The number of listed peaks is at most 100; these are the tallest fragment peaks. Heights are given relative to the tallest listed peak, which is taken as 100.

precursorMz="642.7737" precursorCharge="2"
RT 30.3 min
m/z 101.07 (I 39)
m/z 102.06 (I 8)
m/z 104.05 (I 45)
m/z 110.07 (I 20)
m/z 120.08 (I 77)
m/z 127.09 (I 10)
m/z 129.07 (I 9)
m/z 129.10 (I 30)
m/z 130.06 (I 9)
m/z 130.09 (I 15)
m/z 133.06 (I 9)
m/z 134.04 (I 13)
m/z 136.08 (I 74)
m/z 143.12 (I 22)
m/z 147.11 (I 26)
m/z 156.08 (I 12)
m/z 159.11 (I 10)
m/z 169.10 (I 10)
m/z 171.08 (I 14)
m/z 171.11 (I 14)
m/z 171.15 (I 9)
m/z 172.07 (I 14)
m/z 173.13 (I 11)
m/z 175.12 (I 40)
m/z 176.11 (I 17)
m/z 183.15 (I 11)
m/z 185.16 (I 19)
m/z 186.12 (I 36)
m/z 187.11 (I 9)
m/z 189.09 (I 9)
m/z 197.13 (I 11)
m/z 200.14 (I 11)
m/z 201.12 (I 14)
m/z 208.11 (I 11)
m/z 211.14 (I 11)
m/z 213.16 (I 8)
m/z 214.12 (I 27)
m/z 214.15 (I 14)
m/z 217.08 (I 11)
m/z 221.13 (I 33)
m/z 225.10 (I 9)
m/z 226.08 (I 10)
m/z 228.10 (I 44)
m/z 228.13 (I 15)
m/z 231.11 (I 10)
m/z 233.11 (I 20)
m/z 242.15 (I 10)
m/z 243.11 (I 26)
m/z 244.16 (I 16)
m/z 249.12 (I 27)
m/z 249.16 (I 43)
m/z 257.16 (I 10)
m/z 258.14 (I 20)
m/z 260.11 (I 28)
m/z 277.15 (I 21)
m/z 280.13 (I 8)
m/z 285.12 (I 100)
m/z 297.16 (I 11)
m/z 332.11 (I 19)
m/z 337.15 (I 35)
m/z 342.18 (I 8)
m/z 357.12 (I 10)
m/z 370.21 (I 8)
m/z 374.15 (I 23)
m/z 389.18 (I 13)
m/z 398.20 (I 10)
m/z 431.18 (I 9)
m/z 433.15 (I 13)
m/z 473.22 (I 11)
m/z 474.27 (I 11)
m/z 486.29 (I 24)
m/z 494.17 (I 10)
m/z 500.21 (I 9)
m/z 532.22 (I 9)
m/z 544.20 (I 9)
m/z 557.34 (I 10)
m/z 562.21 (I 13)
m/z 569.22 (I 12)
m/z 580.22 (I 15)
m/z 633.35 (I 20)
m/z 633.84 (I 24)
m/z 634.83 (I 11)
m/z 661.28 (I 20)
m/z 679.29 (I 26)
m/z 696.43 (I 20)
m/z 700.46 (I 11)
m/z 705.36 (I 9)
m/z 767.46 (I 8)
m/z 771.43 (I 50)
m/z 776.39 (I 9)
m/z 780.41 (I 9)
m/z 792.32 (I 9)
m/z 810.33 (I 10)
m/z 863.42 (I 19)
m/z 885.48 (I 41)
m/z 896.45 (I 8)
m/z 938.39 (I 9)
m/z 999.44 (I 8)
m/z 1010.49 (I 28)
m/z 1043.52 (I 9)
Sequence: FTSEDVMQNVD, probability 0.99
Precursor mass error: -0.9 ppm
Matched intensity: 20%
Organism: Arabidopsis thaliana
Neutral mass: 1283.533 Da
Peak annotations: 101.07 imm Q; 102.06 imm E; 104.05 imm M; 120.08 imm F; 134.04 y1; 221.13 a2; 231.11 b2-H2O; 233.11 y2; 249.12 b2; 562.21 b5-H2O; 580.22 b5; 661.28 b6-H2O; 679.29 b6; 792.32 b7-H2O; 810.33 b7; 938.39 b8

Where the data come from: The sample originates from Arabidopsis thaliana. Conditions of this sample: material: anthers; time: flower stage 12-15; genotype: QQS overexpression (35S:QQS-GFP); extract: anti-GFP immunoprecipitation. Digestion of the proteins employed trypsin. Which instrument and fragmentation? LTQ and HCD.